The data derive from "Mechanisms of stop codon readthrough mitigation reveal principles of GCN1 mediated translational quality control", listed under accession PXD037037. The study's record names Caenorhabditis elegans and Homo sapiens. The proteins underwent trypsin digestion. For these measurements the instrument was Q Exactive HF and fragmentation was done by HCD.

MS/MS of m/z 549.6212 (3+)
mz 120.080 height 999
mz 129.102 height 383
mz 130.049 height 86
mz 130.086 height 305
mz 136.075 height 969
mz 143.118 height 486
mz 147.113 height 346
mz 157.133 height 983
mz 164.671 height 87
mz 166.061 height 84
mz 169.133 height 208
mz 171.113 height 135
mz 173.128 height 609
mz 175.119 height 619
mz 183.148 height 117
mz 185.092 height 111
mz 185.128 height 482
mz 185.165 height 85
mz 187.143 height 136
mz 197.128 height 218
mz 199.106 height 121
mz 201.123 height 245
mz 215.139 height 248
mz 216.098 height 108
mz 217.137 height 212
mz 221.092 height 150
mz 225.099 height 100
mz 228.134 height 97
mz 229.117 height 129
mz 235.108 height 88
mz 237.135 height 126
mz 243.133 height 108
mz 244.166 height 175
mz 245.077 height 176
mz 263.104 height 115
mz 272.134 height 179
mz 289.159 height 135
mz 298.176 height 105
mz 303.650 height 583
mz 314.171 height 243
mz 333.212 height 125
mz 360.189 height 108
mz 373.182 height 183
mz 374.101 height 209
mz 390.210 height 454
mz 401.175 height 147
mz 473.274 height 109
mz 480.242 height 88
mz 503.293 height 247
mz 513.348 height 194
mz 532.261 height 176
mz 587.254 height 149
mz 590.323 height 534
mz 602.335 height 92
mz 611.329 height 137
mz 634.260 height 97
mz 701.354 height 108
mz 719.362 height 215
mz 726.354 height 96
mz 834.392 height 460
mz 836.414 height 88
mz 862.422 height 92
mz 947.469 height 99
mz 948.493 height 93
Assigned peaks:
ion	m/z
y1 +R	175.119
y2 +N	289.159
y3 +T	390.210
y4 +L	503.293
y5 +S	590.323
y6 +E	719.362
y6^2+	360.189
y7 +D	834.392
y8 +L	947.469
b2 +AI	185.128
b3 +E	314.171
y2-NH3	272.134
y3-NH3	373.182
y6-H2O	701.354
a2	157.133
Proposed peptides:
#1 AIELATTLDESLTNR 99%
PTMs: none
Elemental formula: C69H119N19O27
Bonds covered: 10 of 14
Protein's organism: Homo sapiens
Order not fixed by the main ion series: A1-I2, L4-T7